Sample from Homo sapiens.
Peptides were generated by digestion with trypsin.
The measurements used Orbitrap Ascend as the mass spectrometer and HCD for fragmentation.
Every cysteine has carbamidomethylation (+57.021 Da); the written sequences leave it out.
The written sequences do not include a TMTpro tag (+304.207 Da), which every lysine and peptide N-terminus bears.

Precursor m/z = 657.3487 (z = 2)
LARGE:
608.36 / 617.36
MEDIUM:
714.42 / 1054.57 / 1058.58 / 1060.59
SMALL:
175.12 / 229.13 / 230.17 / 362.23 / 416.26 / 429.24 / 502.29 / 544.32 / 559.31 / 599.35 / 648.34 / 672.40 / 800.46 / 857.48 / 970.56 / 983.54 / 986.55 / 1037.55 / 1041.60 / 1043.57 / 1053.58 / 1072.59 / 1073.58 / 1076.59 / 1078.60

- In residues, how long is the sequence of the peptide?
  Residue count: 10.

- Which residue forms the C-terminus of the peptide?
  R (arginine).

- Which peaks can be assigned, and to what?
  175.12,y1 +R
416.26,y4 +GLA
544.32,y5 +Q
714.42,y7 +GI
362.23,b1 +G
229.13,y2-NH3
502.29,b3-H3PO4
559.31,b4-H3PO4
672.40,b5-H3PO4
800.46,b6-H3PO4
857.48,b7-H3PO4
970.56,b8-H3PO4
1041.60,b9-H3PO4
608.36,p-H3PO4 2+
648.34,p-H2O 2+

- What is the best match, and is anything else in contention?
  GAS(ph)GIQGLAR
ID confidence: 99%

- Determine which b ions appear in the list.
  b1.

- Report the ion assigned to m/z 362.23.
  That peak, m/z 362.23, is b1: the first residue (G), charge 1+.

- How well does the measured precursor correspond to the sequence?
  m/z (calc) = 657.3485; error = +0.3 ppm.

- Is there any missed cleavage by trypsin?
  No missed sites.